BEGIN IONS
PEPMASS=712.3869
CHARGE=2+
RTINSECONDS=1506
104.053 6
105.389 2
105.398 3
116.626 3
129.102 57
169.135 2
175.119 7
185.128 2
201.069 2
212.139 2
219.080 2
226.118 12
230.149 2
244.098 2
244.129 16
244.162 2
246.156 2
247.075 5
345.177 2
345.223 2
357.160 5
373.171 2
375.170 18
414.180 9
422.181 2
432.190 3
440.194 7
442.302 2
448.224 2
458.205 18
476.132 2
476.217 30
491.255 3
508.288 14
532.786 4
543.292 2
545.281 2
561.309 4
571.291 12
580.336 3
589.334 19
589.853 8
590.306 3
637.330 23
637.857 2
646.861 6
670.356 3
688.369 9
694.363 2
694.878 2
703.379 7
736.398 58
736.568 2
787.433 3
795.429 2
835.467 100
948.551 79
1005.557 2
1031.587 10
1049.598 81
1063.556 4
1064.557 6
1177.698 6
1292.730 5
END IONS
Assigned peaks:
175.119,y1 +R
246.156,y2 +A
345.223,y3 +V
508.288,y4 +Y
637.330,y5 +E
736.398,y6 +V
835.467,y7 +V
948.551,y8 +I
1049.598,y9 +T
1177.698,y10 +K
1292.730,y11 +D
646.861,y11^2
247.075,b2 +MD
375.170,b3 +K
476.217,b4 +T
688.369,b6 +IV
787.433,b7 +V
1031.587,y9-H2O
637.857,y11-H2O^2
357.160,b3-H2O
458.205,b4-H2O
571.291,b5-H2O
670.356,b6-H2O
219.080,a2
448.224,a4
703.379,prec-H2O^2
212.139,KT-H2O internal
230.149,KT internal
244.129,DK internal
345.177,DKT internal
442.302,KTIV internal
104.053,imm. M
Candidates:
#1 MDKTIVVEYVAR [confident, 99%]
Modified residues: none; Molecular formula: C63H106N16O19S; Calculated mass: 1422.7541 Da; Backbone bonds with an ion: 11 of 11; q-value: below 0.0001; From protein: Small ribosomal subunit protein uS17 (rpsQ, B2UMT0); Protein's organism: Akkermansia muciniphila; Precursor neutral mass: 1422.759 Da; Order not shown by the fragments: none

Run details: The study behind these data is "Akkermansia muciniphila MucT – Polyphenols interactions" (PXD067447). The sample analysed here came from Akkermansia muciniphila ATCC BAA-835. Sample details: strain: MucT (ATCC BAA-835); material: cells; medium: basal medium; treatment: vehicle control; time: 12 h. Digestion enzyme: trypsin. Precursors were fragmented using HCD; instrument: Orbitrap Exploris 480.